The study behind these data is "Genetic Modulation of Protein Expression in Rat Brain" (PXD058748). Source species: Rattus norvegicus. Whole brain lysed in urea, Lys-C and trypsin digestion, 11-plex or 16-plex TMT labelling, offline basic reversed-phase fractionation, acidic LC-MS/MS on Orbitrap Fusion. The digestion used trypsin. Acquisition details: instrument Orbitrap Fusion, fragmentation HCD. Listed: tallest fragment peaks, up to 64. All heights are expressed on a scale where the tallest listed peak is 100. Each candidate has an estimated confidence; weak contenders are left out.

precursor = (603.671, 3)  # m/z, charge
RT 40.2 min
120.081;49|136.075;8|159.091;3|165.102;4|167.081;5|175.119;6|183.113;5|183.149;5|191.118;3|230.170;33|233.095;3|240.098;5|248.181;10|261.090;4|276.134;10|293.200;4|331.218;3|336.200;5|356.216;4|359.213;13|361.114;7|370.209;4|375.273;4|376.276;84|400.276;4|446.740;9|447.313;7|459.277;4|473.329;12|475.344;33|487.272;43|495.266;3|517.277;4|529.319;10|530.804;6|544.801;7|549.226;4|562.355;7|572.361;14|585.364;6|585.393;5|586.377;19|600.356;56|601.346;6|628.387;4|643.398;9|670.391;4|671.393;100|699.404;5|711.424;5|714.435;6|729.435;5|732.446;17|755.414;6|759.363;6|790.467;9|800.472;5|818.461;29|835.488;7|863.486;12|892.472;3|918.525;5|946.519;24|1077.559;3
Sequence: [+229.1629]-EQLAFQMEQVK[+229.1629], 99%
Theoretical neutral mass: 1807.9908 Da; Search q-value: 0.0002; Precursor neutral mass: 1807.991 Da
Assigned peaks:
  671.393 b4+
  376.276 y1+
  600.356 b3+
  120.081 Imm-F
  487.272 b2+
  230.170 cleaved tag
  475.344 y2+
  818.461 b5+
  946.519 b6+
  586.377 y3-NH3+
  732.446 y4+
  572.361 a3+
  359.213 b1+
  863.486 y5+
  276.134 internal FQ
  790.467 a5+
  643.398 a4+
  714.435 y4-H2O+
  585.393 y3-H2O+
  918.525 a6+
  459.277 a2+
  261.090 internal ME
  1077.559 b7+
  233.095 internal ME-CO
  331.218 a1+